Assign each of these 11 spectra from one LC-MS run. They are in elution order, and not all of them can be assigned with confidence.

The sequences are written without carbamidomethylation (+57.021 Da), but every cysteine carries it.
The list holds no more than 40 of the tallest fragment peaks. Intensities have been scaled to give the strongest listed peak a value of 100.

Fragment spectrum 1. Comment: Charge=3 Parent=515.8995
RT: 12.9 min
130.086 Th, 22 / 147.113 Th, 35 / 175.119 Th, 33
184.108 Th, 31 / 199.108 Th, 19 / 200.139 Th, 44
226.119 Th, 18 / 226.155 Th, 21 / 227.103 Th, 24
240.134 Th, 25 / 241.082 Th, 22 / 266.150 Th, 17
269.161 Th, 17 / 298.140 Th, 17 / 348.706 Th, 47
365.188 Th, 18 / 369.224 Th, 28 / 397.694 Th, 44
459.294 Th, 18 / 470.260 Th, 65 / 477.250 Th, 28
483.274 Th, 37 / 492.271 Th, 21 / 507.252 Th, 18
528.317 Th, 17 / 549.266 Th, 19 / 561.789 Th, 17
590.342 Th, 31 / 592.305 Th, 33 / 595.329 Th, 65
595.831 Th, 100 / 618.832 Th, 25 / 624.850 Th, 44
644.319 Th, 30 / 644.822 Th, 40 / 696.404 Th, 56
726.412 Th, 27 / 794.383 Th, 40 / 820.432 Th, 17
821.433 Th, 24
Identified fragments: y1 +R = 175.119, y6 = 592.305, y7^2 +H = 365.188, y9^2 +PI = 470.260, y11-H3PO4^2 = 561.789
Plausible peptides:
1. STHNS[Phospho]PIHTATGSR - 85%

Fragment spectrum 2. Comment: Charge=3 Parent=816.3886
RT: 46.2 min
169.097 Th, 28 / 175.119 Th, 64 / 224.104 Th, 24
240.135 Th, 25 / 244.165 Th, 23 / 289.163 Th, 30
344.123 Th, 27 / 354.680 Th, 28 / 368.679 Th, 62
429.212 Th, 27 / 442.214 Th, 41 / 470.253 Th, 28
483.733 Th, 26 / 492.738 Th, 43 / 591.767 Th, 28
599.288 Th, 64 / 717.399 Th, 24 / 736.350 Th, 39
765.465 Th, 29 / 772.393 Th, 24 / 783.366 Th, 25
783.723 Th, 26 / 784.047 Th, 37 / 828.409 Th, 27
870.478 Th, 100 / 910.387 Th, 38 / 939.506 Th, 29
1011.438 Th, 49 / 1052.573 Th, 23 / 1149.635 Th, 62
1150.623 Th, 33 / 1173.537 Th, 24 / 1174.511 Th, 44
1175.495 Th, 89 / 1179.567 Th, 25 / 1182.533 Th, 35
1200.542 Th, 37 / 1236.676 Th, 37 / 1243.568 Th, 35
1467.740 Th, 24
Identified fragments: y1 +R = 175.119, y8 = 870.478, b6 = 599.288, b7 +H = 736.350, b7^2 = 368.679, b8^2 +F = 442.214, b9^2 +T = 492.738, b11 +ES = 1200.542, y9-H3PO4 = 939.506, y9-H3PO4^2 = 470.253, y10-H3PO4 = 1052.573, y11-H3PO4 = 1149.635, y12-H3PO4 = 1236.676, b9-H2O^2 = 483.733, b11-H2O = 1182.533, b11-H2O^2 = 591.767, precursor-H3PO4^3 = 783.723
Plausible peptides:
1. RGAQADHFTESPLS[Phospho]PGSQVQVR - 90%

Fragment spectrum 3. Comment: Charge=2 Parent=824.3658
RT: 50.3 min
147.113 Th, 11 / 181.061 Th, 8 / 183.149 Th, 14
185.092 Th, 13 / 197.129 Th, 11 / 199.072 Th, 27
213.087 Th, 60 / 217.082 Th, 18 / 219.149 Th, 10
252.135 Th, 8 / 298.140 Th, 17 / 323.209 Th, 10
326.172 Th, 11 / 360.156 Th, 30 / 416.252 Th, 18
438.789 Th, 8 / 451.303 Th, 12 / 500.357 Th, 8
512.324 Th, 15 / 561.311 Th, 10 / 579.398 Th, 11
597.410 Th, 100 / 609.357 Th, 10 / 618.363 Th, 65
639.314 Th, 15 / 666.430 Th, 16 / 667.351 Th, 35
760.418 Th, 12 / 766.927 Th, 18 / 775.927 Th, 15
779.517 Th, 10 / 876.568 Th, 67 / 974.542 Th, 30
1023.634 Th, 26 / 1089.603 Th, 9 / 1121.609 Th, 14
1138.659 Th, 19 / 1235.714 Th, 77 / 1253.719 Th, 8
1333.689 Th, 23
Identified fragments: y1 +K = 147.113, y8 = 760.418, y14-NH3^2 = 639.314
Plausible peptides:
1. S[Phospho]WSSSTTAGGLEGTVK - 35%
2. SWSSSTT[Phospho]AGGLEGTVK - 5%
3. SWSSS[Phospho]TTAGGLEGTVK - 5%

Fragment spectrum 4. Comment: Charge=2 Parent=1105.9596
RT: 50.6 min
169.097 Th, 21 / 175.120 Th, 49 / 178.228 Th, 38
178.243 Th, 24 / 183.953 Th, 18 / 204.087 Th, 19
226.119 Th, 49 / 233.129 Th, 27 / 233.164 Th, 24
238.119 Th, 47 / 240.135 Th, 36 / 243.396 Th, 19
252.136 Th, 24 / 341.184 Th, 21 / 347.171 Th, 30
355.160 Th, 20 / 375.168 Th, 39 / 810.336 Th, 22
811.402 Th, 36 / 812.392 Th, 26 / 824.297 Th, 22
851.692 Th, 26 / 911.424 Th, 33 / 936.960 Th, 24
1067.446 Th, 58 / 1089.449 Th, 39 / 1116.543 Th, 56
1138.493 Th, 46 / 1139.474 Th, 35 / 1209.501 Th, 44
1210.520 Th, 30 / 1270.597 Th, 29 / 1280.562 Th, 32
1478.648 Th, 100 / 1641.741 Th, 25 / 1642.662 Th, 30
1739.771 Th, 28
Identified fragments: y1 +R = 175.120, y7 = 810.336, y10 +GAE = 1067.446, y11 +A = 1138.493, y12 +A = 1209.501, y13 +A = 1280.562, y15 +PT = 1478.648, y16 +Y = 1641.741, b4-H3PO4 = 375.168, internal PTAA = 341.184
Plausible peptides:
1. S[Phospho]FSAPYPTAAAGAETCSSAER - 60%
2. SFS[Phospho]APYPTAAAGAETCSSAER - 30%

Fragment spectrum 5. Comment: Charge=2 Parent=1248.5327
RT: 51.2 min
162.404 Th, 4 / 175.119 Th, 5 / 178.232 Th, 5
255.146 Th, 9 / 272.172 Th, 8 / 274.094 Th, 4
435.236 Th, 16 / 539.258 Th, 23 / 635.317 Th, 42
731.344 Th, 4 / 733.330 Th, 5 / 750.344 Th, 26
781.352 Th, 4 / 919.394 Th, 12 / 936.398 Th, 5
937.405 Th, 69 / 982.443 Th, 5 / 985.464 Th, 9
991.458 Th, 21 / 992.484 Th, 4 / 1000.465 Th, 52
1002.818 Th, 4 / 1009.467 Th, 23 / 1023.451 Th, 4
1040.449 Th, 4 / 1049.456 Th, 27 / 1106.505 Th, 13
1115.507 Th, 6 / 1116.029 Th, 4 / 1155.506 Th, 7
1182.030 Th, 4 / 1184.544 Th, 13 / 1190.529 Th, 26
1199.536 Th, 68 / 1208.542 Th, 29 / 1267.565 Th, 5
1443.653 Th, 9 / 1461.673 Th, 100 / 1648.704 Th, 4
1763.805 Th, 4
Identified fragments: y1 +R = 175.119, y2 +P = 272.172, y3 +Y = 435.236, y5 +AE = 635.317, y6 +D = 750.344, y9 +SAD = 1023.451, y11 +ML = 1267.565, y13 +PP = 1461.673, y13^2 = 731.344, y18^2 = 1049.456, y20^2 +PD = 1155.506, b7 = 781.352, y2-NH3 = 255.146, y13-H2O = 1443.653, y18-H3PO4^2 = 1000.465, y18-H2O^2 = 1040.449, y20-H3PO4^2 = 1106.505, b9-H3PO4 = 937.405, precursor-H3PO4^2 = 1199.536
Plausible peptides:
1. GEPDPERSS[Phospho]PPMLSADDAEYPR - 90%

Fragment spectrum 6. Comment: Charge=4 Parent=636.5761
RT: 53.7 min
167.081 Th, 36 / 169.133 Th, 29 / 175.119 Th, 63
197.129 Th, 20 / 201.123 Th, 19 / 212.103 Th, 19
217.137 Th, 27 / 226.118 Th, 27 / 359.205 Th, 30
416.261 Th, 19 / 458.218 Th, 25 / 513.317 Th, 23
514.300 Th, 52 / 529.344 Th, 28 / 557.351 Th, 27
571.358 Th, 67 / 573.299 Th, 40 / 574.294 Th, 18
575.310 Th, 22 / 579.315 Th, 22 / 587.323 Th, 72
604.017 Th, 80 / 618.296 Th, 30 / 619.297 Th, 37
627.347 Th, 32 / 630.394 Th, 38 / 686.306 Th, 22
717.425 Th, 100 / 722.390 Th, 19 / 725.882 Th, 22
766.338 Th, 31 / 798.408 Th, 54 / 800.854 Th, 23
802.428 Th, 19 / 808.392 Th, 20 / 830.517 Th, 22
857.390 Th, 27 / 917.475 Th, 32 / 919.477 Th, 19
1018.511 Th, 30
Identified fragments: y1 +R = 175.119, y3 +QI = 416.261, y4 +I = 529.344, y5 +T = 630.394, y6 +S = 717.425, y7 +L = 830.517, b16^2 = 857.390, b16-H3PO4^2 = 808.392
Plausible peptides:
1. IPNANVS[Phospho]GSHRGSVQELSTIQIR - 50%
2. IPNANVSGSHRGS[Phospho]VQELSTIQIR - 25%
3. IPNANVSGS[Phospho]HRGSVQELSTIQIR - 15%

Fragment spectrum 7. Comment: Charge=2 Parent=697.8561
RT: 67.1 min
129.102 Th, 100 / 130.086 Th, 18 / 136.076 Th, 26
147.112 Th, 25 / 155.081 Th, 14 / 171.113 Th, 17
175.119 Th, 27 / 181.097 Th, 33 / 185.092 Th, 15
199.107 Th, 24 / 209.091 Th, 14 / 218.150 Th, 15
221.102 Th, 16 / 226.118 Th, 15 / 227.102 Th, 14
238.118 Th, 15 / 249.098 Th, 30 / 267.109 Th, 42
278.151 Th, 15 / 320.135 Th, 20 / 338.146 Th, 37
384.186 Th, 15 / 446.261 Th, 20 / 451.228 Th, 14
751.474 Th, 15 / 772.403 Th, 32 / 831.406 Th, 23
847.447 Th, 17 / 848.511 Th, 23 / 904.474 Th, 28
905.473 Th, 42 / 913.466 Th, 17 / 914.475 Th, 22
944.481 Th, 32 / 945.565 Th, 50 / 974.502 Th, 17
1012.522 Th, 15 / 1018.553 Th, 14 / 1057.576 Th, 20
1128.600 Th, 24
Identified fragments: y1 +K = 147.112, y7 = 831.406, y8 +L = 944.481, y9 +L = 1057.576, y10 +A = 1128.600, b2 +EH = 267.109, b3 +A = 338.146, b4 +L = 451.228, y1-H2O = 129.102, y1-NH3 = 130.086, b2-H2O = 249.098, b3-H2O = 320.135, imm(Y) = 136.076
Plausible peptides:
1. EHALLAY[Phospho]TLGVK - 90%

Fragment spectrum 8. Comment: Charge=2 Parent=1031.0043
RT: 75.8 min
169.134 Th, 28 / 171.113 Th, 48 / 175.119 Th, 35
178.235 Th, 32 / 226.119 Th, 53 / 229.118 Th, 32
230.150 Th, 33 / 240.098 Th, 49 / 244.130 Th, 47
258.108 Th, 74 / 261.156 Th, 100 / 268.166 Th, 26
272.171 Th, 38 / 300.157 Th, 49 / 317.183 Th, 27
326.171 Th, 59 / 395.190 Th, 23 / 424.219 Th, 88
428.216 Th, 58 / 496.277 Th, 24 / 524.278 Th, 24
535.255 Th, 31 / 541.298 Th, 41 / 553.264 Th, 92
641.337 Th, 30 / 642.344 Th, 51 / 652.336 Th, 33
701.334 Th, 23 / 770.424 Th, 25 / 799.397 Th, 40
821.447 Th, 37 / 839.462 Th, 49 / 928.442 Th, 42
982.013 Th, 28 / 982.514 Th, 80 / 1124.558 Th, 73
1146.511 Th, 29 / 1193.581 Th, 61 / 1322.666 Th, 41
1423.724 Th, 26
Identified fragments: y2 +NK = 261.156, y3 +Y = 424.219, y4 +E = 553.264, y5 +V = 652.336, y6 +F = 799.397, y7 +E = 928.442, y9 +PV = 1124.558, b2 +GL = 171.113, b3 +E = 300.157, b4 +Q = 428.216, b5 +L = 541.298, b6 +T = 642.344, y2-NH3 = 244.130, y4-H2O = 535.255, y10-H3PO4 = 1193.581, y11-H2O^2 = 701.334, b5-NH3 = 524.278, b8-H3PO4 = 839.462, precursor-H3PO4^2 = 982.013, internal VE = 229.118, internal TK = 230.150, internal EQ-H2O = 240.098, internal EQ = 258.108, internal PVE = 326.171
Plausible peptides:
1. GLEQLTKS[Phospho]PVEFVEYNK - 99%

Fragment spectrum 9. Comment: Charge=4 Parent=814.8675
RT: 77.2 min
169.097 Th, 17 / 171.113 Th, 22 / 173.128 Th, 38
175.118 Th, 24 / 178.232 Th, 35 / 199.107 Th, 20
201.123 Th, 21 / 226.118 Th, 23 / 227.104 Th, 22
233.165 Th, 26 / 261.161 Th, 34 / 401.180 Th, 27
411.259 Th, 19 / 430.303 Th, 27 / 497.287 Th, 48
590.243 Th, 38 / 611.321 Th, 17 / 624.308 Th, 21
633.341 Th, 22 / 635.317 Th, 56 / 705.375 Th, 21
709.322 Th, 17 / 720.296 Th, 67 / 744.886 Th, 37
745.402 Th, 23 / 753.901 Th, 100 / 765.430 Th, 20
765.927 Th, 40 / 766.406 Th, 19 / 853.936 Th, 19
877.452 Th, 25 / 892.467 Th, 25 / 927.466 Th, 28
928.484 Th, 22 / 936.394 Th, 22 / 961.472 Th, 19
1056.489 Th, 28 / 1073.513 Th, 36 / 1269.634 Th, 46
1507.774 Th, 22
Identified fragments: y4 = 430.303, y14^2 = 705.375, y15^2 +P = 753.901, b3 +RED = 401.180, b6 +GFD = 720.296, b8-H3PO4 = 936.394, b10-H3PO4^2 = 590.243
Plausible peptides:
1. REDGFDFS[Phospho]NEADSSIPGSPIQHGSTDLGIK - 80%
2. REDGFDFSNEADS[Phospho]SIPGSPIQHGSTDLGIK - 5%

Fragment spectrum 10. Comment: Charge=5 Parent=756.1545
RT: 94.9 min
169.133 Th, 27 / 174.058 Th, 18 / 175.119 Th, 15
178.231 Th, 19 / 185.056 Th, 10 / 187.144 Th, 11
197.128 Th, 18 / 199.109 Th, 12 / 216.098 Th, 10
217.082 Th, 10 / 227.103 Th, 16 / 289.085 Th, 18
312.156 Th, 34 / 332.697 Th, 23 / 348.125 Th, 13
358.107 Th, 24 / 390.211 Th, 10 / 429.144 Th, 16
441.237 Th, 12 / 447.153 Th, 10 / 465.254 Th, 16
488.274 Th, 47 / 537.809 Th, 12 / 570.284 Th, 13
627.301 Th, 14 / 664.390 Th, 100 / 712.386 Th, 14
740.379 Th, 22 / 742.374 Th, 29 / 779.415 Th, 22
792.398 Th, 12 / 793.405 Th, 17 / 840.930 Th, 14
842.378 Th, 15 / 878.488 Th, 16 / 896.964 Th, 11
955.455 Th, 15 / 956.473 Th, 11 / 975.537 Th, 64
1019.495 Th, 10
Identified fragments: y1 +R = 175.119, y6 = 664.390, y6^2 = 332.697, y7 +D = 779.415, y7^2 = 390.211, y8 +V = 878.488, y9 +P = 975.537, y9^2 = 488.274, y10^2 +V = 537.809, b1 +[Acetyl]-M = 174.058, b2 +D = 289.085, b4 +SA = 447.153, b3-H2O = 358.107, b4-H2O = 429.144, a3 = 348.125, internal VP-CO = 169.133, internal VP = 197.128, internal SQ = 216.098, internal TD = 217.082, internal DVP = 312.156
Plausible peptides:
1. [Acetyl]-MDSASQDINLNS[Phospho]PNKGVLSDFMTDVPVDPGVVHR - 60%
2. [Acetyl]-MDSASQDINLNSPNKGVLS[Phospho]DFMTDVPVDPGVVHR - 15%
3. [Acetyl]-MDSASQDINLNSPNKGVLSDFMT[Phospho]DVPVDPGVVHR - 5%

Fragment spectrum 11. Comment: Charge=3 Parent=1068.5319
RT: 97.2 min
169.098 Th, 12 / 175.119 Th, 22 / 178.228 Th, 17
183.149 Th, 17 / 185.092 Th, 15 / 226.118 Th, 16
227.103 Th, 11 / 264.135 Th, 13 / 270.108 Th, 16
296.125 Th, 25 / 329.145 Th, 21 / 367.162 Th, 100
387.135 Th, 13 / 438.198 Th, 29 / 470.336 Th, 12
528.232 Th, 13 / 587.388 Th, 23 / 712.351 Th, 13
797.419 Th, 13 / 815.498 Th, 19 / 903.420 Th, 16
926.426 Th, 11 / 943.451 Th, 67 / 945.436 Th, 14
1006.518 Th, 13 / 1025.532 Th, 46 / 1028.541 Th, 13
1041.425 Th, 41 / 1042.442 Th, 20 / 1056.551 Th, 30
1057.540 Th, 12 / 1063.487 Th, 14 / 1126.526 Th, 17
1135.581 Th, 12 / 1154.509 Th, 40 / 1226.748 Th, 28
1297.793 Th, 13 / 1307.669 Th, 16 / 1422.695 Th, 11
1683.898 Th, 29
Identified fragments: y1 +R = 175.119, y5 = 587.388, y7 +LD = 815.498, y11 = 1226.748, y12 +A = 1297.793, y15 +PCE = 1683.898, y19^2 = 1025.532, b9 = 1041.425, b10 +L = 1154.509, b9-H3PO4 = 943.451, b13-H3PO4 = 1307.669, b14-H3PO4 = 1422.695, internal PGD = 270.108, internal PPGD = 367.162, internal PCE = 387.135
Plausible peptides:
1. RVSSSS[Phospho]ELDLPPGDPCEAGLLQLDVSLLR - 25%
2. RVSSS[Phospho]SELDLPPGDPCEAGLLQLDVSLLR - 20%
3. RVSS[Phospho]SSELDLPPGDPCEAGLLQLDVSLLR - 20%
4. RVS[Phospho]SSSELDLPPGDPCEAGLLQLDVSLLR - 20%

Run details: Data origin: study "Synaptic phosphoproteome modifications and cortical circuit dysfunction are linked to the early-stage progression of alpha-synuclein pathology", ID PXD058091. The sample material stems from Mus musculus. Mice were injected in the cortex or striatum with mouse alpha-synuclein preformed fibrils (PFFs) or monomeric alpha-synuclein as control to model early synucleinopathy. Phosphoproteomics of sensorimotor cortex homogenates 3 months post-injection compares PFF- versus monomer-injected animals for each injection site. Experimental condition: strain: C57; material: sensorimotor cortex homogenate; treatment: monomeric alpha-synuclein (control); time: 3 months post-injection; extract: phosphopeptide enrichment (PolyMAC). Proteins were proteolysed with trypsin. MS2 spectra: HCD, acquired on Orbitrap Fusion Lumos.